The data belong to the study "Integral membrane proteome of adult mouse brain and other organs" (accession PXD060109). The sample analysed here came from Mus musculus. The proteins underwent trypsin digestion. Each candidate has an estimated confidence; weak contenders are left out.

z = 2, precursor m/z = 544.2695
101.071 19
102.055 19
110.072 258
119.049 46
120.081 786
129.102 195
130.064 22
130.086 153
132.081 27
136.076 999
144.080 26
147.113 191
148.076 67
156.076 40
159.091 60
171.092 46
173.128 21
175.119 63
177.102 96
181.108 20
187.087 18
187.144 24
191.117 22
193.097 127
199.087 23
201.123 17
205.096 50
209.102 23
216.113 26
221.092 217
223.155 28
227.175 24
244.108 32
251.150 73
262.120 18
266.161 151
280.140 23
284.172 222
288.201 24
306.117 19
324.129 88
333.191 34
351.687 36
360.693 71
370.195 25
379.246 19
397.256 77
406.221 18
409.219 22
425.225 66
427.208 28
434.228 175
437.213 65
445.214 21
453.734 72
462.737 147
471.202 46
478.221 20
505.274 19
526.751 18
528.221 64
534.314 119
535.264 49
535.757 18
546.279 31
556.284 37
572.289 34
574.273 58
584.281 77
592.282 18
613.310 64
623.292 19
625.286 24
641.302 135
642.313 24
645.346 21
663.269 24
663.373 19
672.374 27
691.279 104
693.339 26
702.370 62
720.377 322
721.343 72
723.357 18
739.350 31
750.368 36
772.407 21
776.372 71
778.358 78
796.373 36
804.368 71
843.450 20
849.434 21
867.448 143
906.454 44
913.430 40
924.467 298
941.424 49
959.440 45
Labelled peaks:
147.113 → y1
284.172 → y2
397.256 → y3
534.314 → y4
720.377 → y6
360.693 → y6 2+
867.448 → y7
434.228 → y7 2+
924.467 → y8
462.737 → y8 2+
221.092 → b2
691.279 → b6
804.368 → b7
941.424 → b8
129.102 → y1-H2O
130.086 → y1-NH3
266.161 → y2-H2O
379.246 → y3-H2O
645.346 → y5-H2O
702.370 → y6-H2O
351.687 → y6-H2O 2+
849.434 → y7-H2O
425.225 → y7-H2O 2+
906.454 → y8-H2O
453.734 → y8-H2O 2+
193.097 → a2
776.372 → a7
913.430 → a8
535.264 → precursor-H2O 2+
535.757 → precursor-NH3 2+
177.102 → int. GF-CO
205.096 → int. GF
223.155 → int. HI-CO
251.150 → int. HI
262.120 → int. GFG
306.117 → int. GEH-H2O
324.129 → int. GEH
437.213 → int. GEHI
102.055 → imm. E
110.072 → imm. H
120.081 → imm. F
136.076 → imm. Y
Sequence: YGFGEHIHK 99%
Modifications: none; Theoretical neutral mass: 1086.5247 Da; Mass error: -0.2 ppm; Explained intensity: 75%; From protein: Sucrase-isomaltase, intestinal (Sis, F8VQM5); Position in protein: 229-237; Residues whose order the peaks leave open: G4-E5